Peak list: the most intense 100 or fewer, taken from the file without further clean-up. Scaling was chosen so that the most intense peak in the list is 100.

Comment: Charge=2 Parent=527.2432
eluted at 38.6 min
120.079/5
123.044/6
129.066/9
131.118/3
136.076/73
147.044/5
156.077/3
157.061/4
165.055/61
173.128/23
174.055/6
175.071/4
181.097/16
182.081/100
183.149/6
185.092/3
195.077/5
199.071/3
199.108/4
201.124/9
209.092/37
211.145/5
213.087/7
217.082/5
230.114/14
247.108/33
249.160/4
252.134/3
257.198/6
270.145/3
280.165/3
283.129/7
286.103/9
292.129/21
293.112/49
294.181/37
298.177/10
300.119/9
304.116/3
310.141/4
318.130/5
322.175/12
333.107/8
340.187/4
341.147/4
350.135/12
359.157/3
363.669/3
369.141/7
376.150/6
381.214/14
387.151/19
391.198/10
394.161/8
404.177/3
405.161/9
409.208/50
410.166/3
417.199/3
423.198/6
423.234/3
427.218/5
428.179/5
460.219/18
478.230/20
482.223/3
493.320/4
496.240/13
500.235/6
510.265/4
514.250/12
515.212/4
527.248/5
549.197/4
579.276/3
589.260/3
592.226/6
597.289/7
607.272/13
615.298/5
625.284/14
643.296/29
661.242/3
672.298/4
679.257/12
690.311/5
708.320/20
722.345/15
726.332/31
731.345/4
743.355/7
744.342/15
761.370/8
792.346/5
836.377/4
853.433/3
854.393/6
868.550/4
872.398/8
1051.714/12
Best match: EPLSSETQY 99%
PTMs: none
Chemical formula: C45H68N10O19
Intensity explained: 54%
Residues whose order the peaks leave open: E1-L3
Ion assignments: {"182.08": "y1", "310.14": "y2", "340.19": "b3", "427.22": "b4", "514.25": "b5", "643.30": "b6", "744.34": "b7", "872.40": "b8", "292.13": "y2-H2O", "293.11": "y2-NH3", "394.16": "y3-NH3", "209.09": "b2-H2O", "322.18": "b3-H2O", "409.21": "b4-H2O", "496.24": "b5-H2O", "625.28": "b6-H2O", "726.33": "b7-H2O", "854.39": "b8-H2O", "199.11": "a2", "615.30": "a6", "157.06": "SS-H2O internal", "173.13": "LS-CO internal", "175.07": "SS internal", "183.15": "PL-CO internal", "199.07": "SE-H2O internal", "201.12": "LS internal", "211.15": "PL internal", "217.08": "SE internal", "230.11": "TQ internal", "280.17": "PLS-H2O internal", "286.10": "SSE-H2O internal", "298.18": "PLS internal", "300.12": "SET-H2O internal", "304.12": "SSE internal", "318.13": "SET internal", "341.15": "ETQ-H2O internal", "359.16": "ETQ internal", "405.16": "SSET internal", "417.20": "LSSE internal", "136.08": "imm(Y)"}

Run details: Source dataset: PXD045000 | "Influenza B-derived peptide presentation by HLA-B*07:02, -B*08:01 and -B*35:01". The biological source of the sample is Homo sapiens. The sample: strain: C1R.B*35:01; material: B-lymphoblastoid cells; genotype: transfected with HLA-B*35:01; treatment: uninfected; extract: HLA class I peptides immunopurified with W6/32 antibody; fraction: pool 9. The peptides were not produced by a protease digestion step. The mass spectrometer was Q Exactive.